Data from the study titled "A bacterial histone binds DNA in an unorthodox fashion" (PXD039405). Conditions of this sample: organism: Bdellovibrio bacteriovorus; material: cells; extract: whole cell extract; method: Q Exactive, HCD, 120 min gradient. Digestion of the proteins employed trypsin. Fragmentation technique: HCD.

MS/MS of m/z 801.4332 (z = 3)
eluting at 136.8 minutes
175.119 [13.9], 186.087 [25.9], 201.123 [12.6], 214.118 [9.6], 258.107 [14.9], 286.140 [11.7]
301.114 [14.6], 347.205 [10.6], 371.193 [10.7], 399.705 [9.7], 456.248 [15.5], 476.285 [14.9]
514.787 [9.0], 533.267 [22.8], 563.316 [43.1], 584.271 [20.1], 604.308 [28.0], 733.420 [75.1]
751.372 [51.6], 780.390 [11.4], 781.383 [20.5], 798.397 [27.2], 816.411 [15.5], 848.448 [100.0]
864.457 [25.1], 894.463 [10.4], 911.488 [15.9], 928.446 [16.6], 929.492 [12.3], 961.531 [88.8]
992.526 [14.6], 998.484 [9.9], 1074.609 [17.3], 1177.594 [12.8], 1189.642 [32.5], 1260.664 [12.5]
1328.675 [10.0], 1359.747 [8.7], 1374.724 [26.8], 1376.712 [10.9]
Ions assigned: y1 (175.12), int. NA (186.09), int. IS (201.12), int. VN (214.12), b2 (258.11), int. IDG (286.14), int. NAD (301.11), b3 (371.19), y4 (476.29), y5 (563.32), b6-H2O (584.27), y7 (733.42), b8-H2O (798.40), b8 (816.41), y8 (848.45), b9-H2O (911.49), b9 (929.49), y9 (961.53), y10 (1074.61), y11 (1189.64), y12 (1260.66), b13 (1328.68), y13 (1374.72)
Best hit: QEISGSLTLVNADIIDGISTSLR (99%)
Chemical formula: C102H176N28O38 | Calculated monoisotopic mass: 2401.2700 Da | Precursor error: +3.2 ppm | Bonds covered: 14 of 22 | Protein's organism: Bdellovibrio bacteriovorus | Order taken from the database: Q1-E2, S4-T8, G17-I18, T20-L22